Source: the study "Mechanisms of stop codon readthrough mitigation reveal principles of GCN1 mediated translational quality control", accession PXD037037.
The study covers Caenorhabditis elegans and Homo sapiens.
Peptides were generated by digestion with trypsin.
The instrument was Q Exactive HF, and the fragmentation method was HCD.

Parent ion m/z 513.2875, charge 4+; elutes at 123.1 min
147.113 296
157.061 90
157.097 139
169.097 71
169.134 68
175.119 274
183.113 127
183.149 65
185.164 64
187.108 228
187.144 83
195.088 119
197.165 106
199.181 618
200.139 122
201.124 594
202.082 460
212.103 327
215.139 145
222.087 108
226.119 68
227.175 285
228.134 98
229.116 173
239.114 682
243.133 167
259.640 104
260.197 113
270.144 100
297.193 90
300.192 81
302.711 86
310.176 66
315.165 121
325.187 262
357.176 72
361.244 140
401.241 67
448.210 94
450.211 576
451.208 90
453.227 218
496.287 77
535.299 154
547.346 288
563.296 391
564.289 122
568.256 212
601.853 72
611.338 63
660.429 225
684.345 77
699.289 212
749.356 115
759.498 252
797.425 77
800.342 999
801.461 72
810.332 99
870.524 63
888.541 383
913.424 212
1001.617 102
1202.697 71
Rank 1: THPNIEGVSNLEVIK[Carboxymethyl]TLK
Chance of being right: 75%
Next best: other (25%)
Assigned peaks: y1+ at 147.113 | b2+ at 239.114 | y2+ at 260.197 | internal SNL at 315.165 | internal PNI at 325.187 | internal NIE at 357.176 | y3+ at 361.244 | internal IK[Carboxymethyl]T at 401.241 | b4+ at 450.211 | a5+ at 535.299 | y4+ at 547.346 | b5+ at 563.296 | y10++ at 601.853 | y5+ at 660.429 | b7+ at 749.356 | y6+ at 759.498 | y7-H2O+ at 870.524 | y7+ at 888.541 | y8+ at 1001.617 | y10+ at 1202.697